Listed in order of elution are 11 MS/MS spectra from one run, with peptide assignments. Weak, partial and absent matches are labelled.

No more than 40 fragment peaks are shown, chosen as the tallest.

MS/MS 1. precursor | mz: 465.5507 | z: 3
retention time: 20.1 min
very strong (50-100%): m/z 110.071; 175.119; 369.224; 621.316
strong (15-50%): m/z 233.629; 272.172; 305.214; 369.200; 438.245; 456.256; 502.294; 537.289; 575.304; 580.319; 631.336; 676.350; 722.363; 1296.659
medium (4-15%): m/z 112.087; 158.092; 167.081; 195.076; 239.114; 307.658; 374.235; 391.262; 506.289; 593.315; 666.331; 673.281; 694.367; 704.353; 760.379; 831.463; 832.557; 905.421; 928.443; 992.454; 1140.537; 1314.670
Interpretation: (tmtpro)-SGGDTHS(ph)PPR 99%
PTMs: a TMTpro tag on the N-terminus and phosphorylation on S7 | Chemical formula: C48[13C]7H89N16[15N]2O22P
Peak assignments:
110.071: Imm-H
369.224: y3
621.316: b4
175.119: y1
575.304: y5-H3PO4
438.245: y4-H3PO4
722.363: b5
676.350: y6-H3PO4
272.172: y2
305.214: cleaved tag
905.421: y9-H3PO4
928.443: b7-H3PO4
673.281: y5
704.353: b5-H2O
239.114: internal TH
506.289: b3
694.367: a5
158.092: y1-NH3
112.087: Imm-R-NH3

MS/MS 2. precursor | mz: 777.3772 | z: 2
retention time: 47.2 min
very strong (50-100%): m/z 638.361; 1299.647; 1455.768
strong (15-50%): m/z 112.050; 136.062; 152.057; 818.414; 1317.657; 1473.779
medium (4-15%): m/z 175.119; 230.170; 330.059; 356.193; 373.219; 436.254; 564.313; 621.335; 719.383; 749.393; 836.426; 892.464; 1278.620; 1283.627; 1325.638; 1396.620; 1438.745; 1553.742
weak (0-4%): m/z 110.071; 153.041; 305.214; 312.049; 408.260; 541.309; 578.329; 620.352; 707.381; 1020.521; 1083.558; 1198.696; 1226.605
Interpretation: (tmtpro)-MQGQS(ph)PPAPTR 99%
PTMs: a TMTpro tag on the N-terminus and phosphorylation on S5 | Chemical formula: C56[13C]7H106N17[15N]2O22PS
Peak assignments:
638.361: y6
818.414: b5-H3PO4
1553.742: prec
621.335: b3
436.254: b1
356.193: y3-NH3
564.313: b2
749.393: b4
175.119: y1
892.464: y9-H3PO4
373.219: y3
305.214: cleaved tag
1083.558: b8-H3PO4
1020.521: y10-H3PO4
541.309: y5
408.260: a1
707.381: y7-H3PO4
620.352: y6-H2O

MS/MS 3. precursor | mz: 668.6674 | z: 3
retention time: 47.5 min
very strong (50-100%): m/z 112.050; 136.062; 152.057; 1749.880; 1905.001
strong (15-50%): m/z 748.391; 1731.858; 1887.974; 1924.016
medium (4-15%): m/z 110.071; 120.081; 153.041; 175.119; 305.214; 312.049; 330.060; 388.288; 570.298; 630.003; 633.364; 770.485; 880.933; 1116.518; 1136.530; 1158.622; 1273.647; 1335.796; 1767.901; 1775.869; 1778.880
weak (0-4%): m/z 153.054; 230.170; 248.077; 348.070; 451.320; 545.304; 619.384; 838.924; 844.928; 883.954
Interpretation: (tmtpro)-RGDDS(ph)FGDK(tmtpro)YR 90%
PTMs: a TMTpro tag on the N-terminus, phosphorylation on S5 and a TMTpro tag on K9 | Chemical formula: C71[13C]14H133N20[15N]4O29P
Peak assignments:
748.391: b4
770.485: y3
175.119: y1
1158.622: y7-H3PO4
633.364: b3
1136.530: b8-H3PO4
1273.647: y8-H3PO4
120.081: Imm-F
305.214: cleaved tag
545.304: y6²⁺

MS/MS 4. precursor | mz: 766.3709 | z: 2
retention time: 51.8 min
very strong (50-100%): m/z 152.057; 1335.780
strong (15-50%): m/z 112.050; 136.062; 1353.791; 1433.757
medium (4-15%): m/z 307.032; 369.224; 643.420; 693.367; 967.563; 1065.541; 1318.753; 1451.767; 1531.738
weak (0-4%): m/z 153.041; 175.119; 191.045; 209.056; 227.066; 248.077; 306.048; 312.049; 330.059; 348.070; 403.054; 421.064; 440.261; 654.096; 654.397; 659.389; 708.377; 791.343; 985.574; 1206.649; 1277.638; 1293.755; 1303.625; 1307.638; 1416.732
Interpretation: (tmtpro)-RLS(ph)PSAS(ph)PPR 75%; else (tmtpro)-RLS(ph)PS(ph)ASPPR 15%
Peak assignments (top candidate):
1531.738: prec
369.224: y3
643.420: b3-H3PO4
1065.541: b7-H3PO4
693.367: y7-H3PO4
175.119: y1
791.343: y7

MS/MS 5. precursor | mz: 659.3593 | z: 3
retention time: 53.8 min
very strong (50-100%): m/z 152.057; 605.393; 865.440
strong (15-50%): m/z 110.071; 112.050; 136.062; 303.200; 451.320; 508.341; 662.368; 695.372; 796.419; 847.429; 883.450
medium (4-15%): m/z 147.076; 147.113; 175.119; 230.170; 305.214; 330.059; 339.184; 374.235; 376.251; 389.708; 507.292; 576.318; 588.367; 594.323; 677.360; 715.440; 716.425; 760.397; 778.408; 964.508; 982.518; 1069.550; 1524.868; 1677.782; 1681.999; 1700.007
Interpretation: (tmtpro)-AMSTTSVSSSQPGK(tmtpro) 99%
PTMs: a TMTpro tag on the N-terminus and a TMTpro tag on K14 | Chemical formula: C70[13C]14H144N18[15N]4O29S
Peak assignments:
605.393: y3
865.440: b6-H2O
883.450: b6
508.341: y2
451.320: y1
695.372: b4
796.419: b5
303.200: y3²⁺
376.251: b1
576.318: b3-H2O
594.323: b3
305.214: cleaved tag
982.518: b7
964.508: b7-H2O
716.425: y4-NH3
1069.550: b8
677.360: b4-H2O
507.292: b2
778.408: b5-H2O
588.367: y3-NH3
715.440: y4-H2O

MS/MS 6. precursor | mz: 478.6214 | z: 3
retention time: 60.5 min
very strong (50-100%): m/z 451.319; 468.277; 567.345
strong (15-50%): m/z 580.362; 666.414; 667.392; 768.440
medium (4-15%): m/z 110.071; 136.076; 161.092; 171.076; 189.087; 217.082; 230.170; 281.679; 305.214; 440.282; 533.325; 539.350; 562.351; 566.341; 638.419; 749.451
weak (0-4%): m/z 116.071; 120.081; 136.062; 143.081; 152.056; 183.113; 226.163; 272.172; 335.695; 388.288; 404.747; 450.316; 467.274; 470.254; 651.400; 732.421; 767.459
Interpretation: (tmtpro)-YVVTSEK(tmtpro) 99%
PTMs: a TMTpro tag on the N-terminus and a TMTpro tag on K7 | Chemical formula: C53[13C]14H110N10[15N]4O19
Peak assignments:
567.345: b2
468.277: b1
451.319: y1
666.414: b3
667.392: y3
580.362: y2
768.440: y4
189.087: internal TS
305.214: cleaved tag
171.076: internal TS-H2O
440.282: a1
136.076: Imm-Y
539.350: a2
161.092: internal TS-CO
749.451: b4-H2O
562.351: y2-H2O
281.679: y2-H2O²⁺
638.419: a3
217.082: internal SE
767.459: b4
226.163: y1²⁺

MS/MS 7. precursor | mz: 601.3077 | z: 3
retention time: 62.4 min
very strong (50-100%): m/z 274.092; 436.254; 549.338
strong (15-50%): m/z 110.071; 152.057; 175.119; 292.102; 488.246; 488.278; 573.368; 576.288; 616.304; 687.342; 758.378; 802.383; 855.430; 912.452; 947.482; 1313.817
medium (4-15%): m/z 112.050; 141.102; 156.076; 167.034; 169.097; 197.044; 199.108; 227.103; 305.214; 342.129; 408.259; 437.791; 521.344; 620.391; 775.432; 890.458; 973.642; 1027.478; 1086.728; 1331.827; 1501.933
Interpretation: (tmtpro)-MIPEDGPAAQSPER 99%
PTMs: a TMTpro tag on the N-terminus | Chemical formula: C70[13C]7H125N19[15N]2O26S
Peak assignments:
549.338: b2
436.254: b1
687.342: y6
855.430: y8
758.378: y7
616.304: y5
947.482: b6
488.246: y4
912.452: y9
175.119: y1
342.129: internal PED
199.108: internal PE-CO
1027.478: y10
305.214: cleaved tag
141.102: internal PA-CO
227.103: internal PE
890.458: b5
521.344: a2
775.432: b4
169.097: internal PA
408.259: a1

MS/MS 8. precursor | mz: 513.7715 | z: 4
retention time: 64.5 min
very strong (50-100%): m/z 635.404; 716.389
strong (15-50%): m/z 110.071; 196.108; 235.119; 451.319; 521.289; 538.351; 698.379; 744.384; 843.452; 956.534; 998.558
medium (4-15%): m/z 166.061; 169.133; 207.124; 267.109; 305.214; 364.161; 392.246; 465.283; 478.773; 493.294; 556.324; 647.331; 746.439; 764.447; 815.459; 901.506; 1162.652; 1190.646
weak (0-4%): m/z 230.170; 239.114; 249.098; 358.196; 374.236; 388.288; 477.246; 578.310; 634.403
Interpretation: (tmtpro)-SEGS(ph)PVLPHEPSK(tmtpro) 99%
PTMs: a TMTpro tag on the N-terminus, phosphorylation on S4 and a TMTpro tag on K13 | Chemical formula: C75[13C]14H145N18[15N]4O30P
Peak assignments:
635.404: y3
843.452: b6-H3PO4
235.119: internal PH
744.384: b5-H3PO4
110.071: Imm-H
538.351: y2
956.534: b7-H3PO4
998.558: y6
451.319: y1
521.289: b2
364.161: internal PHE
764.447: y4
392.246: b1
267.109: internal HE
207.124: internal PH-CO
901.506: y5
647.331: b4-H3PO4
305.214: cleaved tag
746.439: y4-H2O
556.324: y7²⁺
1190.646: b9-H3PO4
493.294: a2
578.310: b3
477.246: internal LPHE
239.114: internal HE-CO
249.098: internal HE-H2O

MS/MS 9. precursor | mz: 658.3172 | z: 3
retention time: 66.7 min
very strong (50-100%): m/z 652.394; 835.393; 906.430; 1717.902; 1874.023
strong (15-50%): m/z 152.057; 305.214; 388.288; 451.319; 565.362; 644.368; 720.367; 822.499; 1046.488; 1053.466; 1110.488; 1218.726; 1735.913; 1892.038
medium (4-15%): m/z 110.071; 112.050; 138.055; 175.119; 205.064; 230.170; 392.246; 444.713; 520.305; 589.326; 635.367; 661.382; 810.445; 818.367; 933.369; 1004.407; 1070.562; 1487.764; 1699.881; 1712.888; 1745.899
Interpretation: (tmtpro)-SQS(ph)MDAM(ox)GLSNK(tmtpro) 99%
PTMs: a TMTpro tag on the N-terminus, phosphorylation on S3, oxidation on M7 and a TMTpro tag on K12 | Chemical formula: C65[13C]14H136N17[15N]4O30PS2
Peak assignments:
835.393: b5-H3PO4
652.394: y3
906.430: b6-H3PO4
451.319: y1
565.362: y2
720.367: b4-H3PO4
822.499: y5
1053.466: b7-H3PO4
305.214: cleaved tag
1110.488: b8-H3PO4
392.246: b1
933.369: b5
589.326: b3-H3PO4
1004.407: b6
205.064: internal M(ox)G
635.367: y3-NH3
520.305: b2

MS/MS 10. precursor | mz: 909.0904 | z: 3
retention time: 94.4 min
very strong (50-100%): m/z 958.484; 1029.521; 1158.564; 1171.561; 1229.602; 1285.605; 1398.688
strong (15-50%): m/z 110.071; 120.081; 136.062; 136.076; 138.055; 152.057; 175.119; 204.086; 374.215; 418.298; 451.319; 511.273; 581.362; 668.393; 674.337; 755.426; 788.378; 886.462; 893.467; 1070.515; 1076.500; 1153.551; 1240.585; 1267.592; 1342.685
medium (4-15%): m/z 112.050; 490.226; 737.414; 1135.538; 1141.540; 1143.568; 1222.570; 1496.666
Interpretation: (tmtpro)-LYSSMS(ph)DTNLAEAGLNYHAQR 85%; else (tmtpro)-LYSSMSDT(ph)NLAEAGLNYHAQR 15%
PTMs: a TMTpro tag on the N-terminus and phosphorylation on S6 | Chemical formula: C107[13C]7H179N30[15N]2O41PS
Peak assignments (top candidate):
1229.602: y11
1029.521: y9
958.484: y8
1158.564: y10
1285.605: b9-H3PO4
1171.561: b8-H3PO4
1398.688: b10-H3PO4
755.426: b4
1070.515: b7-H3PO4
668.393: b3
788.378: y6
418.298: b1
581.362: b2
110.071: Imm-H
175.119: y1
511.273: y4
886.462: b5
1342.685: y12
136.076: Imm-Y
674.337: y5
374.215: y3
737.414: b4-H2O
1141.540: y10-NH3
1496.666: b10

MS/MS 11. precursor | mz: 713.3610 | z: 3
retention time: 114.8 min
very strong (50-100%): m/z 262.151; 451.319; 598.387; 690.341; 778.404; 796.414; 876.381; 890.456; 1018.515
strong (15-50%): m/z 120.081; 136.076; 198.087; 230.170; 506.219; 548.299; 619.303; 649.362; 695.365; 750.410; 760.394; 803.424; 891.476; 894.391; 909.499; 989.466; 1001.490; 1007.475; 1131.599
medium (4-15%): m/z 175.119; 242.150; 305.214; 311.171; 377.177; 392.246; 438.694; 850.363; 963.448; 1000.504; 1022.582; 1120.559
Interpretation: (tmtpro)-SS(ph)SFTLLQSLAIEDSR 50%; else (tmtpro)-SSS(ph)FTLLQSLAIEDSR 45%
Peak assignments (top candidate):
262.151: y2
876.381: b5-H2O
890.456: y8
690.341: y6
1018.515: y9
796.414: b5-H3PO4
803.424: y7
619.303: y5
894.391: b5
1131.599: y10
909.499: b6-H3PO4
989.466: b6-H2O
695.365: b4-H3PO4
120.081: Imm-F
1001.490: y9-NH3
506.219: y4
548.299: b3-H3PO4
1007.475: b6
175.119: y1
377.177: y3
305.214: cleaved tag
1000.504: y9-H2O
242.150: internal LQ
392.246: b1
1120.559: b7
1022.582: b7-H3PO4

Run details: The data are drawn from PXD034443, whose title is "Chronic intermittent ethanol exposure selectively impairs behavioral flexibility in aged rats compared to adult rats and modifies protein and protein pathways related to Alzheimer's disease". Sample source (organism): Rattus norvegicus. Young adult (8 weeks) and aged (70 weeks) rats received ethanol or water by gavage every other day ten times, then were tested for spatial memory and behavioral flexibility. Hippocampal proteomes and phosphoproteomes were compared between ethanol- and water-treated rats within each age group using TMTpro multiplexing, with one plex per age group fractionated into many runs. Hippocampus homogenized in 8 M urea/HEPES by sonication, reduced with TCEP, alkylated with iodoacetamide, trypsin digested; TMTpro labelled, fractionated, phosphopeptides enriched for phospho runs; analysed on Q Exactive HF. Sample conditions: material: hippocampus; time: young adult (8 weeks old at start); extract: phosphopeptide enrichment; tmt mix: ethanol gavage and water gavage rats; fraction: 10. Cleavage enzyme: trypsin. Instrument of acquisition: Q Exactive HF.